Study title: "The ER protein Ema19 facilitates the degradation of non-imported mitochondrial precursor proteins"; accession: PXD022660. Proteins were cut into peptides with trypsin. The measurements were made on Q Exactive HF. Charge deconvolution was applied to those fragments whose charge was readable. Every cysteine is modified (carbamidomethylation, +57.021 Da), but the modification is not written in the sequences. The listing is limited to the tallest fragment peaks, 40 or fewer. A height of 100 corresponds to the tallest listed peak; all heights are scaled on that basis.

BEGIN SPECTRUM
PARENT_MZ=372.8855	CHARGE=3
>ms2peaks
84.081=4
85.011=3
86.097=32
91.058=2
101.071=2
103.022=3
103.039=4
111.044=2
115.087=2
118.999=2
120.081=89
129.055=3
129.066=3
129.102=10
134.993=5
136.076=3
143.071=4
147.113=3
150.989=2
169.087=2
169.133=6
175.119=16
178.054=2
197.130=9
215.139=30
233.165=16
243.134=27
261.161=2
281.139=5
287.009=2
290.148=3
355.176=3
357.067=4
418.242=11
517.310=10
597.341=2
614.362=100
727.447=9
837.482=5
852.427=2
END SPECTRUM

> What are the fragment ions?
175.119  y1 +R
290.148  y2 +D
418.242  y3 +K
517.310  y4 +V
614.362  y5 +P
727.447  y6 +I
261.161  b2 +FL
597.341  y5-NH3
233.165  a2
169.133  int. PV-CO
197.130  int. PV
215.139  int. LE-CO
243.134  int. LE
84.081  Imm-K-NH3
86.097  Imm-L/I
120.081  Imm-F

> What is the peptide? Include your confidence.
1. FLEIPVKDR (99%)

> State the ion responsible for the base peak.
The peak at m/z 614.362 belongs to y5, i.e. the last 5 residues (PVKDR), charge 1+.

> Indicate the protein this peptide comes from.
Thiamine transporter (THI7, Q05998, Saccharomyces cerevisiae), residues 13 to 21.

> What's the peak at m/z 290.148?
You are looking at y2 at m/z 290.148, which corresponds to the last 2 residues (DR), charge 1+.

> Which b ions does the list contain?
b2.